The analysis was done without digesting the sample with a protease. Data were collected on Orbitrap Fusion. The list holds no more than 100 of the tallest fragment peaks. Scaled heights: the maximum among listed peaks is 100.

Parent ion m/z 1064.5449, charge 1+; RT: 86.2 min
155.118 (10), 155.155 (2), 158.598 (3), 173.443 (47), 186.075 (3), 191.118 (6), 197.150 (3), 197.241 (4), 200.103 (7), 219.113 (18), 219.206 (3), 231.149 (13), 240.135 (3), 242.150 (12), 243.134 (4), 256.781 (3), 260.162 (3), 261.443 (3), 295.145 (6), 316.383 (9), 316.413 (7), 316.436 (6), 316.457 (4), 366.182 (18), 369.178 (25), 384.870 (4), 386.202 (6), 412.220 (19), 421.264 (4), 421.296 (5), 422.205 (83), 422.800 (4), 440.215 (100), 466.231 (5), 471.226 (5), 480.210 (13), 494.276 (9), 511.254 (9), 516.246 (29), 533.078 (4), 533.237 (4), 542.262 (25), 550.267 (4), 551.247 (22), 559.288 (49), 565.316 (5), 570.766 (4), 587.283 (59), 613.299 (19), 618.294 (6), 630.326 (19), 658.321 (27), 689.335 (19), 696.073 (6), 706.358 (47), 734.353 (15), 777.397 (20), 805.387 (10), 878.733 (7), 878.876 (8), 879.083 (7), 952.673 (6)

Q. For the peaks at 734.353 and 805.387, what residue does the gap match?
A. The gap comes to 71.034. The residue that fits is alanine (A), residue mass 71.037.

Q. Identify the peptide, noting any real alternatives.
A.
  [Gln->pyro-Glu]-QEKAFFAQL	almost certain

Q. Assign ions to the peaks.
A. y2 at 260.162 | b3 at 369.178 | b4 at 440.215 | b5 at 587.283 | b6 at 734.353 | b7 at 805.387 | y2-H2O at 242.150 | b4-H2O at 422.205 | a4 at 412.220 | a5 at 559.288 | a6 at 706.358 | a7 at 777.397 | internal AFF at 366.182 | internal KAFF at 494.276

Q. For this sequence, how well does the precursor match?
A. The calculated m/z comes out at 1064.5411, for an error of +3.5 ppm.